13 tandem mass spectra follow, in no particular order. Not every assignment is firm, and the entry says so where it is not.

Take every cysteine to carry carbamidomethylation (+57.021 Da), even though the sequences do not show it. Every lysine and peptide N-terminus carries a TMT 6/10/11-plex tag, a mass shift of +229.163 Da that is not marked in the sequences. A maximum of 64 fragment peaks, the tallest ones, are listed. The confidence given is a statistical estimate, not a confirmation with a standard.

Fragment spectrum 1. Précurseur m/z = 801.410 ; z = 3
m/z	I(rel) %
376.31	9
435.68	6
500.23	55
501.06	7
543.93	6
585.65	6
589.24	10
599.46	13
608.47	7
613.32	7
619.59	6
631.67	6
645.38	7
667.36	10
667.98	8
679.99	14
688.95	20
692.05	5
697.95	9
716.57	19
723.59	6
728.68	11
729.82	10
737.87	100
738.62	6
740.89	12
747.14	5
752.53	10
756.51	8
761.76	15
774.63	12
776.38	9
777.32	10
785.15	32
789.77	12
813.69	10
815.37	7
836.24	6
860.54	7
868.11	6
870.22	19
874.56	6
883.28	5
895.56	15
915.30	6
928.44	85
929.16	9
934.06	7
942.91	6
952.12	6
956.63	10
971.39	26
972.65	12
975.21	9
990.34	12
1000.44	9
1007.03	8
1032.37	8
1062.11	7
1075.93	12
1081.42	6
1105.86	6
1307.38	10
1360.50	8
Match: no reliable match

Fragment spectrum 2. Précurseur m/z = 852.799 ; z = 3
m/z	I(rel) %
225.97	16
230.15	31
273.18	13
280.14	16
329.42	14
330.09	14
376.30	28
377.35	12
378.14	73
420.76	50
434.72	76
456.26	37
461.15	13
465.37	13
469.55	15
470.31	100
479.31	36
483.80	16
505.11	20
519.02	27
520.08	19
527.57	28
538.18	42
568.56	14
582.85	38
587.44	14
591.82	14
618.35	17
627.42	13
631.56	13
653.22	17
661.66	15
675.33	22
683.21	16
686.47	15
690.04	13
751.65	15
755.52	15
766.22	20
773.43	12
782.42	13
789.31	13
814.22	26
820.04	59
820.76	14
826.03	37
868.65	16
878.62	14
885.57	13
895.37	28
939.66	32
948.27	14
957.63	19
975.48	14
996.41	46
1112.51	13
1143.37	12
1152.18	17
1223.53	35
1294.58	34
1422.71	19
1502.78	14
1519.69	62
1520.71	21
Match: KVS[Phospho]LAPQANLTELDIYSR (0.99)
PTMs: phosphorylation on S3 | Elemental formula: C105[13C]8H189N26[15N]2O36P | Matched intensity: 51% | Source protein: Cystic fibrosis transmembrane conductance regulator (CFTR, P13569) | Protein's organism: Homo sapiens
Ion assignments: 378.14 [b3-H3PO4++]; 434.72 [b4-H3PO4++]; 470.31 [b5-H3PO4++]; 483.80 [b4++]; 519.02 [b6-H3PO4++ or b5++]; 538.18 [y4+]; 582.85 [b7-H3PO4++]; 587.44 [b1+]; 618.35 [b8-H3PO4++]; 653.22 [y5+]; 675.33 [b9-H3PO4++]; 686.47 [b2+]; 755.52 [b3-H3PO4+]; 766.22 [y6+]; 782.42 [b11-H3PO4++]; 820.04 [precursor-H3PO4+++]; 895.37 [y7+]; 996.41 [y8+]; 1223.53 [y10+]; 1294.58 [y11+]; 1422.71 [y12+]; 1519.69 [y13+]; 1520.71 [y13+ M+1]

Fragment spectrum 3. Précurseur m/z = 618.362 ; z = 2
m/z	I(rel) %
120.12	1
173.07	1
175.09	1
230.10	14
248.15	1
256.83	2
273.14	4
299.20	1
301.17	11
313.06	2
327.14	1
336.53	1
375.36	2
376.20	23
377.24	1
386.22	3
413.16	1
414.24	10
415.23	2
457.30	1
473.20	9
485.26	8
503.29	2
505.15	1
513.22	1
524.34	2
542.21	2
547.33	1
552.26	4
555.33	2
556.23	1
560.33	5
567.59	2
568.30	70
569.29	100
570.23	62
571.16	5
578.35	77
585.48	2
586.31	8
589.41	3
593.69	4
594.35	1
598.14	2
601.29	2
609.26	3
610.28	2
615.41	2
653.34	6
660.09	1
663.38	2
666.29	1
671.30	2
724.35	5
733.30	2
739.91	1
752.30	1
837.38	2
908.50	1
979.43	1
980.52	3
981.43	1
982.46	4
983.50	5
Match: ALAT[Phospho]PPK (0.99)
PTMs: phosphorylation on T4 | Elemental formula: C48[13C]8H97N10[15N]2O16P | Matched intensity: 52% | Source protein: PDZ and LIM domain protein 2 (PDLIM2, Q96JY6) | Protein's organism: Homo sapiens
Ion assignments: 273.14 [a1+]; 301.17 [b1+]; 376.20 [y1+]; 377.24 [y1+ M+1]; 386.22 [a2+]; 414.24 [b2+]; 415.23 [b2+ M+1]; 473.20 [y2+]; 485.26 [b3+]; 552.26 [y3-H2O+]; 568.30 [b4-H3PO4+]; 569.29 [precursor-H3PO4++]; 609.26 [precursor-H2O++]; 653.34 [y4-H3PO4+]; 724.35 [y5-H3PO4+]; 733.30 [y4-H2O+]; 837.38 [y6-H3PO4+]

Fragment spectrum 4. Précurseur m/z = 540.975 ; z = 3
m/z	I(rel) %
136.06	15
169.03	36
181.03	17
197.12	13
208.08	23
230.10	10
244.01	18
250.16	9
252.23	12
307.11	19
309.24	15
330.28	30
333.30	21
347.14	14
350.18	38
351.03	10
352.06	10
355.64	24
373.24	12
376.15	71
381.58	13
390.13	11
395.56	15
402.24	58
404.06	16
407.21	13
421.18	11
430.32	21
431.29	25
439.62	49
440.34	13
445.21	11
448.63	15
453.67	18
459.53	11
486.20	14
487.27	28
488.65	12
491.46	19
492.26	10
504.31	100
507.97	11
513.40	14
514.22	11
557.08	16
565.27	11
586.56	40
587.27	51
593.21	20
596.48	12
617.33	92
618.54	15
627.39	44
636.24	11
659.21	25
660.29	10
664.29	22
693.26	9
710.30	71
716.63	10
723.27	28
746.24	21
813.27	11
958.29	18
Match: TAPQT[Phospho]PVLQK (0.99)
PTMs: phosphorylation on T5 | Elemental formula: C64[13C]8H124N15[15N]2O22P | Matched intensity: 31% | Source protein: Myosin light chain kinase, smooth muscle (MYLK, Q15746) | Protein's organism: Homo sapiens
Ion assignments: 309.24 [y3++]; 355.64 [b5-H3PO4++]; 376.15 [y1+]; 402.24 [b2+]; 407.21 [y5++]; 453.67 [b6++ or b7-H3PO4++]; 487.27 [y2-NH3+]; 504.31 [y2+]; 617.33 [y3+]; 627.39 [b4+]

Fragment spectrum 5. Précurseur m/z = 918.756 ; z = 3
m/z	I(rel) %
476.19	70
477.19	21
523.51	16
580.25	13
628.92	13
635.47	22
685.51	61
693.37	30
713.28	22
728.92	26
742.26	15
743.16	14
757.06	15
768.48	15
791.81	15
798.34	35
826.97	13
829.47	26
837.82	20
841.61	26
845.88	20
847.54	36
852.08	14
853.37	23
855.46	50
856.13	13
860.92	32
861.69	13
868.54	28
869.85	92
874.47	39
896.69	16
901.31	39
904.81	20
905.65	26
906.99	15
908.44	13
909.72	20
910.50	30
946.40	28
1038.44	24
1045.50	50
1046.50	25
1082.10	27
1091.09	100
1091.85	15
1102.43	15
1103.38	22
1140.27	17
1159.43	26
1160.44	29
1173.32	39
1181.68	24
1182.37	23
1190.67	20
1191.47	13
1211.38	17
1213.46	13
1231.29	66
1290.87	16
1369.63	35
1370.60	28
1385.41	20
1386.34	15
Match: none found

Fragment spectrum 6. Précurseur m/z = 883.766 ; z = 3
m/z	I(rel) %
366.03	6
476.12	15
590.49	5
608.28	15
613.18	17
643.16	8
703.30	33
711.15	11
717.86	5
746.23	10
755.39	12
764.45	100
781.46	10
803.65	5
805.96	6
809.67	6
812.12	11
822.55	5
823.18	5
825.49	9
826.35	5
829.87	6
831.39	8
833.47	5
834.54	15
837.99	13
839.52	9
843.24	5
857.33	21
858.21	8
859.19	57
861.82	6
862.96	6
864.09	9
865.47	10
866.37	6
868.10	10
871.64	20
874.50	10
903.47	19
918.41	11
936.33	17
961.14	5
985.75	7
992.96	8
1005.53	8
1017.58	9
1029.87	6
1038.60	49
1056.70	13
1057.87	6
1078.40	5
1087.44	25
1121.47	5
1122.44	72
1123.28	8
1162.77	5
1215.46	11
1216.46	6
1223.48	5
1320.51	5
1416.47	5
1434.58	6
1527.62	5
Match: none found

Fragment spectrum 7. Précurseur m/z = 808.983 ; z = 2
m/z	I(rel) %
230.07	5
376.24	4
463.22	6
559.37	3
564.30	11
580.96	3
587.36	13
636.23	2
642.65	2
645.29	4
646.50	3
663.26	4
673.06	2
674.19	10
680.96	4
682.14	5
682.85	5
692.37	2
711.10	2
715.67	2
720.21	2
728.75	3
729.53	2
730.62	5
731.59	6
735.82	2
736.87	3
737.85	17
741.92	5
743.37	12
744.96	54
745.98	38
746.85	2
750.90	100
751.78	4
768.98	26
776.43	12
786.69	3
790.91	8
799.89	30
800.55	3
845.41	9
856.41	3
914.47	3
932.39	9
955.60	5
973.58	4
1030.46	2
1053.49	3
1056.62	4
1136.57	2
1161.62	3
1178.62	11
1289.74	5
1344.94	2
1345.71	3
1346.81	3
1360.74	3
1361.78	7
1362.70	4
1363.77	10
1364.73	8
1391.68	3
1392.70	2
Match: KSS[Phospho]LVTSK (0.95)
PTMs: phosphorylation on S3 | Elemental formula: C60[13C]12H129N13[15N]3O22P | Matched intensity: 24% | Source protein: Alpha-endosulfine (ENSA, O43768) | Protein's organism: Homo sapiens
Ion assignments: 376.24 [y1+]; 463.22 [y2+]; 559.37 [a1+]; 564.30 [y3+]; 587.36 [b1+]; 645.29 [y4-H2O+]; 743.37 [b3-H3PO4+]; 776.43 [y5+]; 799.89 [precursor-H2O++]; 845.41 [y6-H3PO4+]; 856.41 [b4-H3PO4+]; 932.39 [y7-H3PO4+]; 955.60 [b5-H3PO4+]; 1030.46 [y7+]; 1053.49 [b5+]; 1056.62 [b6-H3PO4+]; 1136.57 [b6-H2O+]

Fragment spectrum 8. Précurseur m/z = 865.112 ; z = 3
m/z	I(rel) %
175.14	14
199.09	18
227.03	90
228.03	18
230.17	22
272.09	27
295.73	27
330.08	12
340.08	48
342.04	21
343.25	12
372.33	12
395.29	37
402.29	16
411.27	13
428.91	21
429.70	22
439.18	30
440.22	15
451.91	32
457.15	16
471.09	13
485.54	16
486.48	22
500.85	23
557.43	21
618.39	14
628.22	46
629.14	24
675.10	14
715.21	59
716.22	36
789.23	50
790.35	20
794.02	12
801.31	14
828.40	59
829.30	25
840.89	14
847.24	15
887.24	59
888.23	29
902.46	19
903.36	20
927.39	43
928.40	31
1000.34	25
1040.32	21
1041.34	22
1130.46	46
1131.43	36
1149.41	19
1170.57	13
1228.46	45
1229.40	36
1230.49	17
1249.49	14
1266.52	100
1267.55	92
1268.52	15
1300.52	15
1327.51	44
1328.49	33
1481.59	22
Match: TAS[Phospho]FGNILDVPEIVISGNGQPR (0.85) or T[Phospho]ASFGNILDVPEIVISGNGQPR (0.10)
PTMs: phosphorylation on S3 | Elemental formula: C108[13C]4H183N29[15N]O38P | Matched intensity: 57% | Source protein: Mitogen-activated protein kinase kinase kinase 7 (MAP3K7, O43318) | Protein's organism: Homo sapiens
Ion assignments for the first candidate: 175.14 [y1+]; 272.09 [y2+]; 402.29 [b2+]; 439.18 [y4-H2O+]; 457.15 [y4+]; 471.09 [b3-H3PO4+]; 500.85 [b7++]; 628.22 [y6+]; 629.14 [y6+ M+1]; 715.21 [y7+]; 789.23 [b6-H3PO4+]; 790.35 [b6-H3PO4+ M+1]; 828.40 [y8+]; 829.30 [y8+ M+1]; 887.24 [b6+]; 888.23 [b6+ M+1]; 927.39 [y9+]; 928.40 [y9+ M+1]; 1000.34 [b7+]; 1130.46 [b9-H3PO4+]; 1131.43 [b9-H3PO4+ M+1]; 1228.46 [b9+]; 1229.40 [b9+ M+1]; 1266.52 [y12+]; 1267.55 [y12+ M+1]; 1327.51 [b10+]; 1328.49 [b10+ M+1]

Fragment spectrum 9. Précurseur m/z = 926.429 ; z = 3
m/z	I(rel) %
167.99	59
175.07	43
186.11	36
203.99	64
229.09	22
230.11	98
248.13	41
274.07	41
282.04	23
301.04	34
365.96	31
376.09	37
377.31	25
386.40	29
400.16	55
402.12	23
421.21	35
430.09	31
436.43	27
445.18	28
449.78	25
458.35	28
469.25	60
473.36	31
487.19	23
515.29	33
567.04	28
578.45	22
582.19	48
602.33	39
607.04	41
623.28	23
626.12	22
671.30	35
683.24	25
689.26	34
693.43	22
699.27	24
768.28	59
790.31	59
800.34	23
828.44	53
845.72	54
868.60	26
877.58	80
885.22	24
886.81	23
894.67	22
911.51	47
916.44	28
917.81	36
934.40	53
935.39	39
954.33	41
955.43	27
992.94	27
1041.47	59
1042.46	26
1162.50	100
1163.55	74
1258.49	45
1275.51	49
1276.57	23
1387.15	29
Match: ATLSSTSGLDLM[Oxidation]SESGEGEIS[Phospho]PQR (0.98)
PTMs: oxidation on M12 and phosphorylation on S21 | Elemental formula: C107[13C]4H187N29[15N]O48PS | Matched intensity: 42% | Source protein: LIM domain only protein 7 (LMO7, Q8WWI1) | Protein's organism: Homo sapiens
Ion assignments: 175.07 [y1+]; 301.04 [b1+]; 400.16 [y3+]; 402.12 [b2+]; 469.25 [y4-H3PO4+]; 487.19 [a3+]; 515.29 [b3+]; 567.04 [y4+]; 602.33 [b4+]; 671.30 [b5-H2O+]; 689.26 [b5+]; 768.28 [y7-H3PO4+]; 790.31 [b6+]; 916.44 [b8-H2O+]; 934.40 [b8+]; 935.39 [b8+ M+1]; 954.33 [y9-H3PO4+]; 955.43 [y9-H3PO4+ M+1]; 1041.47 [y10-H3PO4+]; 1042.46 [y10-H3PO4+ M+1]; 1162.50 [b10+]; 1163.55 [b10+ M+1]; 1275.51 [b11+]; 1276.57 [b11+ M+1]

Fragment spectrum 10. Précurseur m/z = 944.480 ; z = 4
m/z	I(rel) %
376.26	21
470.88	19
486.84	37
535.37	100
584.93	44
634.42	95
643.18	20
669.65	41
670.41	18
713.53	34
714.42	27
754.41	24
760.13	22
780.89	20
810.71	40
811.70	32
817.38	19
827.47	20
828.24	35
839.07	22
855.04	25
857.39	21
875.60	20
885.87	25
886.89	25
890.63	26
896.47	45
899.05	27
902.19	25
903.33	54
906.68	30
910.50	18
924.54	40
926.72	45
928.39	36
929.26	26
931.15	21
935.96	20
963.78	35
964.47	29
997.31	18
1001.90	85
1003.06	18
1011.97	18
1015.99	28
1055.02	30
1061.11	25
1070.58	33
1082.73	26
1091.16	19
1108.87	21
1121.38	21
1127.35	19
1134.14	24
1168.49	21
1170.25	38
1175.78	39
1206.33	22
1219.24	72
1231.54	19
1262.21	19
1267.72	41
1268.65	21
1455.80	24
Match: no reliable match

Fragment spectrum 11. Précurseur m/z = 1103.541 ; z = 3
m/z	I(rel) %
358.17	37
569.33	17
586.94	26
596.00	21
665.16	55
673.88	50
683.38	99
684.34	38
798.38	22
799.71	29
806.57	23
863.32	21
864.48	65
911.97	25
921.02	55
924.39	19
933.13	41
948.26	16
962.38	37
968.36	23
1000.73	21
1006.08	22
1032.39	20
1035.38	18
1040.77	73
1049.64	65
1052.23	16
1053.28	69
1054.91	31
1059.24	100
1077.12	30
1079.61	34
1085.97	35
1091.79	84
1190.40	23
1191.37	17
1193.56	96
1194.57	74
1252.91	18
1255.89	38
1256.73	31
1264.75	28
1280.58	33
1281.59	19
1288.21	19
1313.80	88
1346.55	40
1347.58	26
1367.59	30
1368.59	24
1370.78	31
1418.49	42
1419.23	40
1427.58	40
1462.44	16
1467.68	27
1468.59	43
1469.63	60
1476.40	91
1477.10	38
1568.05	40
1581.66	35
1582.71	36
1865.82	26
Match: QPPGTQQSHSS[Phospho]PGEITSSPQGLDNPALLR (0.60) or QPPGT[Phospho]QQSHSSPGEITSSPQGLDNPALLR (0.15) or QPPGTQQSHS[Phospho]SPGEITSSPQGLDNPALLR (0.15) or QPPGTQQS[Phospho]HSSPGEITSSPQGLDNPALLR (0.10)
Source protein: Protein DDI1 homolog 2 (DDI2, Q5TDH0) | Protein's organism: Homo sapiens
Ion assignments for the first candidate: 358.17 [b1+]; 569.33 [y5+]; 596.00 [b9++]; 673.88 [b11-H3PO4++]; 683.38 [y6+]; 684.34 [y6+ M+1]; 798.38 [y7+]; 799.71 [b13++]; 864.48 [b14++]; 911.97 [b15-H2O++]; 921.02 [b15++]; 924.39 [y18-NH3++ or y18-H2O++]; 933.13 [y18++]; 948.26 [b7-H2O+]; 968.36 [y9+]; 1006.08 [b17-H2O++]; 1035.38 [b8-H2O+]; 1053.28 [b8+]; 1190.40 [b9+]; 1191.37 [b9+ M+1]; 1193.56 [y11+]; 1194.57 [y11+ M+1]; 1255.89 [b22++]; 1264.75 [b23-H3PO4++]; 1280.58 [y12+]; 1281.59 [y12+ M+1]; 1313.80 [b23++]; 1346.55 [b11-H3PO4+]; 1347.58 [b11-H3PO4+ M+1]; 1367.59 [y13+]; 1368.59 [y13+ M+1]; 1370.78 [b24++]; 1419.23 [b25++]; 1427.58 [y27++]; 1462.44 [b27-H3PO4++]; 1467.68 [y28-NH3++ or y28-H2O++]; 1468.59 [y14+]; 1476.40 [y28++]; 1568.05 [b28++]; 1581.66 [y15+]; 1582.71 [y15+ M+1]

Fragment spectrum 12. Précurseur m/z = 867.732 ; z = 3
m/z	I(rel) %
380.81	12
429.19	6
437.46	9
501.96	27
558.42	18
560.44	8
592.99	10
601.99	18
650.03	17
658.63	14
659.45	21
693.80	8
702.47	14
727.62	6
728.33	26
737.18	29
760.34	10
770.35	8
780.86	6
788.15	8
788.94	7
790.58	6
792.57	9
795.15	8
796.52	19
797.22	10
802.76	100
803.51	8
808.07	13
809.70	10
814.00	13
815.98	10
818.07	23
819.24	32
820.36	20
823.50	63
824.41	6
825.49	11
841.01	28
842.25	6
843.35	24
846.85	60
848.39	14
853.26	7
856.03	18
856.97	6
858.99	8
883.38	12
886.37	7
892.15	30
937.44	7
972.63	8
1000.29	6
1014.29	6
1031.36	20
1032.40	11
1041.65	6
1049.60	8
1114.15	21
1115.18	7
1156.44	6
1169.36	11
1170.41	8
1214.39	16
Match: QAPPHIELSNSS[Phospho]PDPM[Oxidation]AEAER (0.85) or QAPPHIELS[Phospho]NSSPDPM[Oxidation]AEAER (0.05) or QAPPHIELSNS[Phospho]SPDPM[Oxidation]AEAER (0.05)
PTMs: phosphorylation on S12 and oxidation on M16 | Elemental formula: C103[13C]4H171N29[15N]O41PS | Matched intensity: 32% | Source protein: PALM2-AKAP2 fusion protein (PALM2AKAP2, Q9Y2D5) | Protein's organism: Homo sapiens
Ion assignments for the first candidate: 380.81 [b5++]; 429.19 [b2+]; 437.46 [b6++]; 501.96 [b7++]; 601.99 [b9++]; 650.03 [b10-H2O++]; 702.47 [b11++]; 737.18 [b12-H3PO4++]; 760.34 [b5+]; 815.98 [y15-H3PO4++]; 819.24 [y7+]; 820.36 [y7+ M+1]; 825.49 [b13-H2O++]; 856.03 [y15-H2O++]; 892.15 [b14++]; 1000.29 [b17-H3PO4++]; 1031.36 [y9+]; 1032.40 [y9+ M+1]; 1049.60 [b17++]; 1214.39 [b20++]

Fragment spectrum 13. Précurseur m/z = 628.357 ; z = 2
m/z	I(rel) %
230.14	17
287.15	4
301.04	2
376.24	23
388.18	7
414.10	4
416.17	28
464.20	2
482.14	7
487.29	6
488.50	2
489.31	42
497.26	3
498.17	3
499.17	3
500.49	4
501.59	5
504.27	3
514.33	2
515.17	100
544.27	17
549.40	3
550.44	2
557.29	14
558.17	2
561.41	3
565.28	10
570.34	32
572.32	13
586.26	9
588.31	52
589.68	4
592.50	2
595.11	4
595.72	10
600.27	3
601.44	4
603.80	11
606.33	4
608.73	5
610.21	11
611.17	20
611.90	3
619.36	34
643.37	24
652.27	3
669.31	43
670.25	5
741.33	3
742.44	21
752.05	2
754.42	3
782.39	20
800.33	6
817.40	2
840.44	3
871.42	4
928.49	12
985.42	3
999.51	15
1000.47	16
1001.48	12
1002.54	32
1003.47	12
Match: GEVAT[Phospho]LK (0.99)
PTMs: phosphorylation on T5 | Elemental formula: C47[13C]8H97N10[15N]2O18P | Matched intensity: 50% | Source protein: Dihydropyrimidinase (DPYS, Q14117) | Protein's organism: Homo sapiens
Ion assignments: 287.15 [b1+]; 376.24 [y1+]; 388.18 [a2+]; 416.17 [b2+]; 487.29 [a3+]; 489.31 [y2+]; 497.26 [b3-H2O+]; 515.17 [b3+]; 572.32 [y3-H3PO4+]; 586.26 [b4+]; 619.36 [precursor-H2O++]; 643.37 [y4-H3PO4+]; 652.27 [y3-H2O+]; 669.31 [b5-H3PO4+]; 741.33 [y4+]; 742.44 [y5-H3PO4+]; 782.39 [b6-H3PO4+]; 840.44 [y5+]; 871.42 [y6-H3PO4+]

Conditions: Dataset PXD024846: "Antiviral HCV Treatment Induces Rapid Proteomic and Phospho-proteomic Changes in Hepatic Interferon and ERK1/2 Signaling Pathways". The sample material stems from Homo sapiens. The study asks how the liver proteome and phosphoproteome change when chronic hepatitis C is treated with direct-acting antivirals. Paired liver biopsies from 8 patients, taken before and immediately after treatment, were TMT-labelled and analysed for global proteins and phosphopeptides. Tandem mass spectra were obtained on Orbitrap Fusion. MS2 resolution: low (0.5 m/z tolerance).